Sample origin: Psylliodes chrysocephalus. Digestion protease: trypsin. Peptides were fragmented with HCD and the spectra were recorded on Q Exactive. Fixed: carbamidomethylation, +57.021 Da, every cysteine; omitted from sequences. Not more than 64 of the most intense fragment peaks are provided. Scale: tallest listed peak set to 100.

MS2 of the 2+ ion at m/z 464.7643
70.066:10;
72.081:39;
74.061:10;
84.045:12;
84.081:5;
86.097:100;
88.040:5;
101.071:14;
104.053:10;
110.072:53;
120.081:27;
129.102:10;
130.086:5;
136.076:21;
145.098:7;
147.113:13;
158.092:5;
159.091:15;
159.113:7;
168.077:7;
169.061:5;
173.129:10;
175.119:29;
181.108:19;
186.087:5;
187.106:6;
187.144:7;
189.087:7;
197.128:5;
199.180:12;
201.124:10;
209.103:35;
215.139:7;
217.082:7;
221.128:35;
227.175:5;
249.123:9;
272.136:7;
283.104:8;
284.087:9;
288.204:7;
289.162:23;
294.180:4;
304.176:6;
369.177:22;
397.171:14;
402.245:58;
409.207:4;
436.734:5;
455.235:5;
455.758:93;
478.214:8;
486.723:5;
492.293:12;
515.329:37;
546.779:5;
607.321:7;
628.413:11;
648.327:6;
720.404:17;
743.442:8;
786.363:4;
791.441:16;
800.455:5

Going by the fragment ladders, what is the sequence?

Precursor m/z = 464.7643, charge = 2+, neutral mass = 927.514 Da.

With water plus a proton (19.018) as the starting point, the y ladder from the C-terminus reads:
y1 175.119: +156.101 = R
y2 289.162: +114.043 = N
y3 402.245: +113.083 = L/I
y4 515.329: +113.084 = L/I
y5 628.413: +113.084 = L/I
y6 743.442: +115.029 = D
y7 800.455: +57.013 = G
Subtracting the last y ion from MH+: 128.07 = Q

Matched to QGDLLLNR, 927.514 Da calc. Telling L from I takes more than these masses.

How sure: confident, 99%
Interpreted peaks: 84.045 imm(Q-NH3) | 86.097 imm(L/I) | 88.040 imm(D) | 101.071 a1 | 158.092 a2 | 168.077 b2-H2O | 169.061 b2-NH3 | 175.119 y1 | 186.087 b2 | 199.180 LL-CO internal | 227.175 LL internal | 272.136 y2-NH3 | 283.104 b3-H2O | 284.087 b3-NH3 | 289.162 y2 | 397.171 b4-NH3 | 402.245 y3 | 455.758 parent-H2O++ | 515.329 y4 | 628.413 y5 | 743.442 y6 | 800.455 y7
Probable co-eluting peptide: HAIDGLFR (2+), giving 209.103 b2 | 492.293 y4 | 607.321 b6 | 720.404 y6 | 791.441 y7